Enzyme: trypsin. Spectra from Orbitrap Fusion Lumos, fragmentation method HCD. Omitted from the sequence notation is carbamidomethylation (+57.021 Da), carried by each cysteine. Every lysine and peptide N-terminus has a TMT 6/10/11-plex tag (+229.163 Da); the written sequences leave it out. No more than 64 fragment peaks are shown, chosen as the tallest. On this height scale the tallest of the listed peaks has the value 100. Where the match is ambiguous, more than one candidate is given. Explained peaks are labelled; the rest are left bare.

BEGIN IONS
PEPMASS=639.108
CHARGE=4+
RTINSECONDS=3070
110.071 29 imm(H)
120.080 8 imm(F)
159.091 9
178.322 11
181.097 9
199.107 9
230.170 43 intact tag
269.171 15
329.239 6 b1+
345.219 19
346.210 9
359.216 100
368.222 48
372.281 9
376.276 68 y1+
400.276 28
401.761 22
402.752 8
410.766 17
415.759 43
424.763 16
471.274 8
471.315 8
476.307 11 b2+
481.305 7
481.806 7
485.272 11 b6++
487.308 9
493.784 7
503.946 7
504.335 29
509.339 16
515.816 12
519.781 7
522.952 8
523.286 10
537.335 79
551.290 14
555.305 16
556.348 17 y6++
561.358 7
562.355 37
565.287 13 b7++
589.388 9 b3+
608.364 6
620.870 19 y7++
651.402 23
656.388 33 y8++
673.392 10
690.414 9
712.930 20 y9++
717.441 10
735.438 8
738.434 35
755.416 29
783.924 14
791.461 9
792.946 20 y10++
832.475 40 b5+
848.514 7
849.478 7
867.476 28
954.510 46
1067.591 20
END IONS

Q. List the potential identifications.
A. {"VFLQDHCLAEGYGTKK": "high, 99%"}
Probable co-eluting peptide: GIHPTIISESFQK/3 at m/z 639.04, with b2+ 400.276, y2+ 504.335, b3+ 537.335, y3+ 651.402, b5+ 735.438, y4+ 738.434, b6+ 848.514, y5+ 867.476, y6+ 954.510, y7+ 1067.591